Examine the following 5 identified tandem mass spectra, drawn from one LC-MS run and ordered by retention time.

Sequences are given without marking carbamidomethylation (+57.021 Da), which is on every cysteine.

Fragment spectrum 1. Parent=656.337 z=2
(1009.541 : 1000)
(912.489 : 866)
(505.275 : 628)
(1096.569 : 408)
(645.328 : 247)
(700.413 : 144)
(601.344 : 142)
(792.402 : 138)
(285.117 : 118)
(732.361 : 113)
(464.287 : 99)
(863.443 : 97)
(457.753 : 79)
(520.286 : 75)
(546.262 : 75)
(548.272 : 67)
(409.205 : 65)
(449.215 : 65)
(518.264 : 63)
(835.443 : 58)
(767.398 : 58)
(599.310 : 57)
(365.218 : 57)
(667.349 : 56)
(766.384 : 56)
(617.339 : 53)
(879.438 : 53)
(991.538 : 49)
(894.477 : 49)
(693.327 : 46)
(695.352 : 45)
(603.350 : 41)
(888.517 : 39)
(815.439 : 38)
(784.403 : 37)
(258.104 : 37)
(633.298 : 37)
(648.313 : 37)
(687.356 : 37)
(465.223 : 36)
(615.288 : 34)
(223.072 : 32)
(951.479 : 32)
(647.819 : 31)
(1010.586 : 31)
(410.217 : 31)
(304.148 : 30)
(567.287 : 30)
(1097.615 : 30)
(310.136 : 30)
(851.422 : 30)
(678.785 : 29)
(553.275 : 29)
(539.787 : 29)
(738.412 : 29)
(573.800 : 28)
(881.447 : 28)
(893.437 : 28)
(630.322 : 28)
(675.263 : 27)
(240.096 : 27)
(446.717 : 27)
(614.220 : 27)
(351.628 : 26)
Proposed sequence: NTSPPDVHVFAK
Confidence: 99%
Marked peaks: y9 1009.541 | y8 912.489 | y9(2+) 505.275 | y10 1096.569 | y6 700.413 | y5 601.344 | b3-18 285.117 | y4 464.287 | internal PPDVH 546.262 | internal PPDV 409.205 | internal PDVH 449.215 | y11(2+) 599.310 | y3 365.218 | y9-18 991.538 | y8-18 894.477 | internal PDVHVF 695.352 | y7 815.439 | b9-18(2+) 465.223 | parent-17(2+) 647.819 | internal PPD 310.136 | y10-18(2+) 539.787

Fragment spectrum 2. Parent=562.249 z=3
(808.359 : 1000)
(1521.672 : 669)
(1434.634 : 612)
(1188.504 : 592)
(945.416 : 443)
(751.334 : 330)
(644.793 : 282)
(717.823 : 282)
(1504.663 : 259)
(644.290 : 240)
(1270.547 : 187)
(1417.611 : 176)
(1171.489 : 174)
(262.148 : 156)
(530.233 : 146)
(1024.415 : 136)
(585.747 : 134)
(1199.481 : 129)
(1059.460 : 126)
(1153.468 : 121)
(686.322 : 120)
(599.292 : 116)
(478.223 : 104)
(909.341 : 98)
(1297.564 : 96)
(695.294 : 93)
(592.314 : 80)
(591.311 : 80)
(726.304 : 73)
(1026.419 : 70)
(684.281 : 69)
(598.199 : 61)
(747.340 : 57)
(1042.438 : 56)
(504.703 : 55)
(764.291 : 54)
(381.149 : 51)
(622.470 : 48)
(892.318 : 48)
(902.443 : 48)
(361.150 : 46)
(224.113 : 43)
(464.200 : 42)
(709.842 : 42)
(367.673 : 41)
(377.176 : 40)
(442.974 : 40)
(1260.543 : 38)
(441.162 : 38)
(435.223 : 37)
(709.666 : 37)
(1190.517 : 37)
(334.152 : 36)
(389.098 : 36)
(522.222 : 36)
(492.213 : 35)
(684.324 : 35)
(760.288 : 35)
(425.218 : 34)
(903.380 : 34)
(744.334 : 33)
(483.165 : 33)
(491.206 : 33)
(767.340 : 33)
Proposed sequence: YSFVENHGCLTDSR
Confidence: 99%
Marked peaks: y7 808.359 | y13 1521.672 | y12 1434.634 | y10 1188.504 | y8 945.416 | y6 751.334 | y11(2+) isotope 644.793 | y12(2+) 717.823 | y11(2+) 644.290 | y11-17 1270.547 | y12-17 1417.611 | y2 262.148 | y9(2+) 530.233 | y10-18(2+) 585.747 | y9 1059.460 | y4 478.223 | y5 591.311 | y9-17 1042.438 | internal ENH 381.149 | y3 377.176

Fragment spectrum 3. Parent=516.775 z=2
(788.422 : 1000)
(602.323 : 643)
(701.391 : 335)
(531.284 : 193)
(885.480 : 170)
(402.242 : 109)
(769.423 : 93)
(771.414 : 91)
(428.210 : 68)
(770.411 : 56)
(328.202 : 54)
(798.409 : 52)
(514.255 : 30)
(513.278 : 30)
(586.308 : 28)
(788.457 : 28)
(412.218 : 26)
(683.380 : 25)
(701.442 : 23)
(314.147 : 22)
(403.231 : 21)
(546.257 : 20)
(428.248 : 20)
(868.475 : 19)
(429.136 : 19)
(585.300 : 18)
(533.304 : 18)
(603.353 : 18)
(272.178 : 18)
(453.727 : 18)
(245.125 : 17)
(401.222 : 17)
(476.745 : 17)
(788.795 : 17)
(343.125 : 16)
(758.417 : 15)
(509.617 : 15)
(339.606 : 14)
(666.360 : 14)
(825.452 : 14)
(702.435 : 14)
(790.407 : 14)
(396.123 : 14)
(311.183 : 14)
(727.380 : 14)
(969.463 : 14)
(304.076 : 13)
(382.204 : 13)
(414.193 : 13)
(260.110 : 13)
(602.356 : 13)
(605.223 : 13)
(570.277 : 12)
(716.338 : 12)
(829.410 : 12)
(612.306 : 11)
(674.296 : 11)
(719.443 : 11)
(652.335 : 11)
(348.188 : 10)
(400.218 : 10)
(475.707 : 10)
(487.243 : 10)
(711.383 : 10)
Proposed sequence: FPSVAEGGIR
Confidence: 99%
Marked peaks: y8 788.422 | y6 602.323 | y7 701.391 | y5 531.284 | y9 885.480 | y4 402.242 | y8-18 770.411 | y3-17 328.202 | y5-17 514.255 | y5-18 513.278 | y7-18 683.380 | b3-18 314.147 | y6-17 585.300 | b2 245.125

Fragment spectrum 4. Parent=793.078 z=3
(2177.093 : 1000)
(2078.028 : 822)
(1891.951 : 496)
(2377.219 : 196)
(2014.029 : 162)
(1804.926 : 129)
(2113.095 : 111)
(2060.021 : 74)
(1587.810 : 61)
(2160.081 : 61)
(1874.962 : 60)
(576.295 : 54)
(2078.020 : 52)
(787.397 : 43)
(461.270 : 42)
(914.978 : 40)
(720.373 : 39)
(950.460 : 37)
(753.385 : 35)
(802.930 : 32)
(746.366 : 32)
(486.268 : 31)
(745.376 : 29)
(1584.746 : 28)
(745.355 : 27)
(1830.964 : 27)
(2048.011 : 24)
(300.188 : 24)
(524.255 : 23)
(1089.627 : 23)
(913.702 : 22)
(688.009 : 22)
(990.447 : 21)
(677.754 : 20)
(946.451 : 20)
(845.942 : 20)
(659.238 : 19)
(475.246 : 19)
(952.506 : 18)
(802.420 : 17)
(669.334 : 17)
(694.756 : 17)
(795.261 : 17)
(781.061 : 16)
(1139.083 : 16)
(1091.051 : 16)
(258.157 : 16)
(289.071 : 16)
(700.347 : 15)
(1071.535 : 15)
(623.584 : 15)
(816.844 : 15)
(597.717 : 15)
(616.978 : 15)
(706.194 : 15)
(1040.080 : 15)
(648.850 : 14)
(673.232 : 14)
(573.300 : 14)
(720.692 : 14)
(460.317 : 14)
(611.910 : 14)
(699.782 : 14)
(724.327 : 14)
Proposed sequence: TVVWSNSVRPTSLNLM[Oxidation]DEGKK
Confidence: 90%
Marked peaks: y19 2177.093 | y18 2078.028 | y17 1891.951 | parent 2377.219 | y18-64 2014.029 | y16 1804.926 | y19-64 2113.095 | y18-18 2060.021 | y19-17 2160.081 | y5 576.295 | parent-17(3+) 787.397 | y4 461.270 | y8 950.460 | b4 486.268 | b3 300.188 | y15(2+) 845.942 | y14(2+) 802.420 | b6-18 669.334 | b5 573.300

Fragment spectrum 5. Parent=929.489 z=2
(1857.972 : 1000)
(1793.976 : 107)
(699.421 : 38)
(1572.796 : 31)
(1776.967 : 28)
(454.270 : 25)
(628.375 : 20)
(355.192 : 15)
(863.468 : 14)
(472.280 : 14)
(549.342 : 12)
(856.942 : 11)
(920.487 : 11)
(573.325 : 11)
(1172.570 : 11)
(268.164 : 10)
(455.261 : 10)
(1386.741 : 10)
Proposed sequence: ATLSVLTM[Oxidation]YYARPVEK
Confidence: 90%
Marked peaks: parent 1857.972 | y6 699.421 | y13 1572.796 | b5-18 454.270 | y5 628.375 | b4-18 355.192 | b5 472.280 | parent-18(2+) 920.487 | y9 1172.570 | b3-18 268.164

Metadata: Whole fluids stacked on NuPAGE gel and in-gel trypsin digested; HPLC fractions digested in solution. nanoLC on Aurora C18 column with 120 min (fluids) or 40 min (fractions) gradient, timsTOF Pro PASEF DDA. The digest was prepared with trypsin. Acquisition was done on timsTOF Pro.